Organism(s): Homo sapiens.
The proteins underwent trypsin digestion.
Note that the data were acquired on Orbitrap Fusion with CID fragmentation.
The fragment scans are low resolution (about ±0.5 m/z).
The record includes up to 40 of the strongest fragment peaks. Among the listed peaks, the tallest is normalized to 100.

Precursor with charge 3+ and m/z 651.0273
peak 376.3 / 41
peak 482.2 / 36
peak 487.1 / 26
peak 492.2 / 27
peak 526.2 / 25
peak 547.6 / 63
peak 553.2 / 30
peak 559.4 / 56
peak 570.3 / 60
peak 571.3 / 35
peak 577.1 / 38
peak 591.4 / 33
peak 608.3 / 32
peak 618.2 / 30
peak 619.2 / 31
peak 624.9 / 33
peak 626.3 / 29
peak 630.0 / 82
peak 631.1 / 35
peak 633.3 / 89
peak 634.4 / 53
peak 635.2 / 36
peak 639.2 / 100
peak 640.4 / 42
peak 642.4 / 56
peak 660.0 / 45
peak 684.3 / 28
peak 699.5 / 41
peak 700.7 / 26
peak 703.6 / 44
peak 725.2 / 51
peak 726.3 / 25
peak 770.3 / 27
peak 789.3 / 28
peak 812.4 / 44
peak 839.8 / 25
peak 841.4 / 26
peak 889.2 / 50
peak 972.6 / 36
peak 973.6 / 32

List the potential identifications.
(tmt)-DLIQAAQK(ac)QMAHAVR
Conf.: 99%
Not ruled out: none close

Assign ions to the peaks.
482.2 y4 | 492.2 y8^2+ | 553.2 y5 | 570.3 b8^2+ | 591.4 y10^2+ | 684.3 y6 | 699.5 b4 | 770.3 b5 | 812.4 y7 | 839.8 b13^2+ | 841.4 b6 | 889.2 b14^2+

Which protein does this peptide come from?
Putative Polycomb group protein ASXL2 (ASXL2, Q76L83), residues 1264 to 1278.